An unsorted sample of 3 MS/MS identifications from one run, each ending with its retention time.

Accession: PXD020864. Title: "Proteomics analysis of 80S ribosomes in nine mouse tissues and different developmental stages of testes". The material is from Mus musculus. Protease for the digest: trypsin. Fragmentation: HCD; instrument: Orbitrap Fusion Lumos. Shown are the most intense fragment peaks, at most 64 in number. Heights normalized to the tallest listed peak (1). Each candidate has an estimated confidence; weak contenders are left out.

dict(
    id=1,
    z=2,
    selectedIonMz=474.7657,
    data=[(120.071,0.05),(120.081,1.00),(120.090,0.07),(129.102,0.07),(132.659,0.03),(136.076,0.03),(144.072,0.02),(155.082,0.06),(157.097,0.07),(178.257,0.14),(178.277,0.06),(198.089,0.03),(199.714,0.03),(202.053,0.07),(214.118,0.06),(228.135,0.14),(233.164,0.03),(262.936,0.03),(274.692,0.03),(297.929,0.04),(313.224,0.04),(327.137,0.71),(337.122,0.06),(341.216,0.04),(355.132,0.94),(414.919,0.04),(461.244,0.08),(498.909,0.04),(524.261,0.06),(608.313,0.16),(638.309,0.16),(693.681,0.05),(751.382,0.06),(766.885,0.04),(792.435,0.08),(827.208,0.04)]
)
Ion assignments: y5 at 461.244, y6 at 608.313, y8 at 792.435, b1 at 157.097, b2 at 228.135, b3 at 341.216, a1 at 129.102, a3 at 313.224, F immonium at 120.081
Possible identities: {"[+43.0058]-IAIFGATGR": 0.90}
RT: 77.7 min

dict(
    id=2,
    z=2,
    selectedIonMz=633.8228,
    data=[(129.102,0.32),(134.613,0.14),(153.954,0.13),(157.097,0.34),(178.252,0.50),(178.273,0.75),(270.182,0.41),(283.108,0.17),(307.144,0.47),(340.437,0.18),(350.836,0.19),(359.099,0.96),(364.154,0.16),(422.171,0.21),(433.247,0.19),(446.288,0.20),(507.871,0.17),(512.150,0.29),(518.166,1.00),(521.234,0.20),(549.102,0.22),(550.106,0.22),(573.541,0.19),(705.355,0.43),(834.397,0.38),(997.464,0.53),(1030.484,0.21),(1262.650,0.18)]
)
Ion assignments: y2 at 307.144, y3 at 422.171, y4 at 521.234, y6 at 705.355, y7 at 834.397, y8 at 997.464, b1 at 157.097, b2 at 270.182, b3 at 433.247, a1 at 129.102
Possible identities: {"[+43.0058]-LLYEALVDC[+57.0215]K": 0.85}
RT: 90.6 min

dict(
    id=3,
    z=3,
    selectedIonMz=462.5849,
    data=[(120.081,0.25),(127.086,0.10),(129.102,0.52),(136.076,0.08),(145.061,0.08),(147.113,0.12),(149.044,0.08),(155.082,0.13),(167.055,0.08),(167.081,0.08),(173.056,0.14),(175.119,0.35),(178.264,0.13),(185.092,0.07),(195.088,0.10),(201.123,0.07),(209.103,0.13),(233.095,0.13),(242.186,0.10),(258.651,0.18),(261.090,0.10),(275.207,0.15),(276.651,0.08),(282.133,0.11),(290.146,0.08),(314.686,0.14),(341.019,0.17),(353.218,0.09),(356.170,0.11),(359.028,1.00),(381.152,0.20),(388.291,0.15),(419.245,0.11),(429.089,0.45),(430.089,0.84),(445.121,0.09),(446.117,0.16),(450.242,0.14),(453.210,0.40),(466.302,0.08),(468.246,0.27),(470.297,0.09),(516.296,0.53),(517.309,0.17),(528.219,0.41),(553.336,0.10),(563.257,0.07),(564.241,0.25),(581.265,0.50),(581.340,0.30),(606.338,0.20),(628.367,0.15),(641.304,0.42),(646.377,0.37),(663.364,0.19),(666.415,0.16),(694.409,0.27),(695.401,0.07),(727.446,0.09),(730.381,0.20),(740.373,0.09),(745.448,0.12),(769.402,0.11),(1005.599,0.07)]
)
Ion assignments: y1 at 147.113, y2 at 275.207, y3 at 388.291, y5 at 646.377, y6 at 745.448, y8 at 1005.599, b1 at 173.056, b3 at 381.152, b4 at 528.219, b5 at 641.304, b6 at 740.373, y1-H2O at 129.102, y5-H2O at 628.367, y5-H2O++ at 314.686, a1 at 145.061, int. AHF at 356.170, F immonium at 120.081
Possible identities: {"[+43.0058]-EAHFLVEELKK": 0.90}
RT: 57.6 min